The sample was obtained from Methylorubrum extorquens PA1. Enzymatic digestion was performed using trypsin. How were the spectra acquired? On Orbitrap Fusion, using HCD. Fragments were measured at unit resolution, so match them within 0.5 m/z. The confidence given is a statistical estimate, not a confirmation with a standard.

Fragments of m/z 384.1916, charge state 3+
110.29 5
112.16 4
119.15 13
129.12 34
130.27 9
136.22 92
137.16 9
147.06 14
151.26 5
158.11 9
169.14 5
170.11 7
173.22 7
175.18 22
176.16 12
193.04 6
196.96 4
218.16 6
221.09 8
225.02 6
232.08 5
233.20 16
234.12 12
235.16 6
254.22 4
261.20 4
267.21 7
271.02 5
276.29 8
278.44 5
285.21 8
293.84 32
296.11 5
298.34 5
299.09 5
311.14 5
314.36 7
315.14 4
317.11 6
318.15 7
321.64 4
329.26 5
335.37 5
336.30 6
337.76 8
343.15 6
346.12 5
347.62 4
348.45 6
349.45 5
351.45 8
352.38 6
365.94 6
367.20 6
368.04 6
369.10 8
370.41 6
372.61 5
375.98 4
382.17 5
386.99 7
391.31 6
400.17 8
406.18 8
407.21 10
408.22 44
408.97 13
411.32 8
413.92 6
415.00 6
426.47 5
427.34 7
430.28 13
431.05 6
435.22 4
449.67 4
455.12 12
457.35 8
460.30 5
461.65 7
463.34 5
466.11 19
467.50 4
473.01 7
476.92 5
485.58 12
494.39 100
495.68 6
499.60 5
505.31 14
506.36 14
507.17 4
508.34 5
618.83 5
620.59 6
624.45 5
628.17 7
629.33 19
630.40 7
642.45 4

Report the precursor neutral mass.
Multiplying (m/z − 1.00728) by 3 gives a neutral mass of 1149.553 Da.

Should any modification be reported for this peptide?
The answer is no.

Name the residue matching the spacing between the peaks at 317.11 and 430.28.
The observed gap, 113.17, agrees with the residue mass of leucine or isoleucine (L/I), 113.08.

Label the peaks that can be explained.
136.22  imm Y
158.11  y1-NH3+
175.18  y1+
221.09  b2+
293.84  y5++
317.11  y3+
351.45  y6++
408.22  y7++
430.28  y4+
466.11  y8++
494.39  y9++

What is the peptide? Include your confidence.
YGDNDRLAAR [99%]

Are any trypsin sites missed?
Missed cleavages: 1; C-terminal to R6.

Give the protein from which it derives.
Glutamate 5-kinase (proB, A0AAX3WBN0), residues 155 to 164.

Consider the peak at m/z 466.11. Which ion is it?
The ion observed at m/z 466.11 is y8++. It represents the last 8 residues (DNDRLAAR), charge 2+.